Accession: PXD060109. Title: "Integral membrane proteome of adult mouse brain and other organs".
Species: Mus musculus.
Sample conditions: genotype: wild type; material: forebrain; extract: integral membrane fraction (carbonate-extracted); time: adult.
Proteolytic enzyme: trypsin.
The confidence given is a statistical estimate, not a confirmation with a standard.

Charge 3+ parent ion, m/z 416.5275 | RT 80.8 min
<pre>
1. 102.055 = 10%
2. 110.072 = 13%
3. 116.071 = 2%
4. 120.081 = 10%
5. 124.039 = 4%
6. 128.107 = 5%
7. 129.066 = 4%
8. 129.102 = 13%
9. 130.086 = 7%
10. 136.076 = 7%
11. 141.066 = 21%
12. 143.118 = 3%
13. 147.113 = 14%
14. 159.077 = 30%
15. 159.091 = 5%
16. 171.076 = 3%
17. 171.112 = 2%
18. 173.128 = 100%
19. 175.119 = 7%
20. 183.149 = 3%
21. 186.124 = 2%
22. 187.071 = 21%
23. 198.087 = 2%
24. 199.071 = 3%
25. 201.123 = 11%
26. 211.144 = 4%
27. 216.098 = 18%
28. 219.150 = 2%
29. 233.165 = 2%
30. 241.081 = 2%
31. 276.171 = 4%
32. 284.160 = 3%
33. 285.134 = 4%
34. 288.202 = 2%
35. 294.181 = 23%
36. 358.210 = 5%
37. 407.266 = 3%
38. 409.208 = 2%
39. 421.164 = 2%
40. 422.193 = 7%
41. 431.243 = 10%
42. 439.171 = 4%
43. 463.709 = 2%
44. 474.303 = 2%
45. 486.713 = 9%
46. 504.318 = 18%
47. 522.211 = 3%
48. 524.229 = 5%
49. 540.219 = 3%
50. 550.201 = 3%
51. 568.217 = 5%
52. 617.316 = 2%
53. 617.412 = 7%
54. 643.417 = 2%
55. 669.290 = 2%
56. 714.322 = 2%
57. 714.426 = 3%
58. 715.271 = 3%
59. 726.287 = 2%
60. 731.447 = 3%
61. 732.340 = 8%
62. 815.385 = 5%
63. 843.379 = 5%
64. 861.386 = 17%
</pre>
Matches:
#1 SLGEES[Formyl]WHFK (probable, 90%)
Theoretical neutral mass: 1246.5619 Da | Precursor error: -0.9 ppm | Share of listed intensity explained: 67% | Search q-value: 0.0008 | Source protein: Neural cell adhesion molecule 1 (Ncam1, P13595) | Residues: 540-549 | Order not fixed by the main ion series: S1-L2, G3-E4
Matched peaks: 102.06 = E immonium, 110.07 = H immonium, 120.08 = F immonium, 129.10 = y1-18, 130.09 = y1-17, 143.12 = int. LG-28, 147.11 = y1, 159.08 = int. GE-28, 159.09 = W immonium, 171.11 = int. LG, 173.13 = a2, 187.07 = int. GE, 201.12 = b2, 276.17 = y2-18, 285.13 = int. HF, 294.18 = y2, 421.16 = int. S[Formyl]WH-18, 422.19 = y6-18^2+, 431.24 = y3, 439.17 = int. S[Formyl]WH, 486.71 = y7-18^2+, 524.23 = y8^2+, 568.22 = int. ES[Formyl]WH, 617.32 = y4, 732.34 = y5, 843.38 = y6-18, 861.39 = y6